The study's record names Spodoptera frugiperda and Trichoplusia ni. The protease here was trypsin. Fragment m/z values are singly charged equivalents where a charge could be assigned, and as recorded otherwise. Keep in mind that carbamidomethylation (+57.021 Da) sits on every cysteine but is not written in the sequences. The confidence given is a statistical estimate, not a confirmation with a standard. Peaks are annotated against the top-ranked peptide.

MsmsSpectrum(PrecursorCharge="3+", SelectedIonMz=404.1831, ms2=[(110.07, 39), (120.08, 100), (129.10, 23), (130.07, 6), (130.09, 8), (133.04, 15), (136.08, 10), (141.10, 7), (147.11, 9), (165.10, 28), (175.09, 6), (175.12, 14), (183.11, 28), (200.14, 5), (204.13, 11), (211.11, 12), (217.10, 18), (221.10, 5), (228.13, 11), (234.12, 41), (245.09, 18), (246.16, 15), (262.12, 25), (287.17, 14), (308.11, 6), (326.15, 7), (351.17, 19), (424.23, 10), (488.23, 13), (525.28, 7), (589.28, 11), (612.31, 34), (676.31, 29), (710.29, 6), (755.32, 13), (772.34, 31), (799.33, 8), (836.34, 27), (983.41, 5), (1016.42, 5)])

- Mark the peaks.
  147.11 -> y1+ | 204.13 -> y2+ | 351.17 -> y3+ | 488.23 -> y4+ | 589.28 -> y5+ | 676.31 -> y6+ | 836.34 -> y7+ | 983.41 -> y8+ | 228.13 -> b2+ | 129.10 -> y1-H2O+ | 130.09 -> y1-NH3+ | 287.17 -> y3-CH4SO+ | 424.23 -> y4-CH4SO+ | 525.28 -> y5-CH4SO+ | 612.31 -> y6-CH4SO+ | 772.34 -> y7-CH4SO+ | 211.11 -> b2-NH3+ | 200.14 -> a2+ | 234.12 -> NF-CO internal | 262.12 -> NF internal | 308.11 -> FC internal | 326.15 -> STH internal | 110.07 -> H immonium | 120.08 -> F immonium | 133.04 -> C(cam) immonium

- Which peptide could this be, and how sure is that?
  LNFCSTHM(ox)GK
Confidence in the match: 99%

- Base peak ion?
  The identity of the m/z 120.08 peak is F immonium: the immonium ion of phenylalanine.

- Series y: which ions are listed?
  y1, y2, y3, y4, y5, y6, y7 and y8.

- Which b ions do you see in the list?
  b2.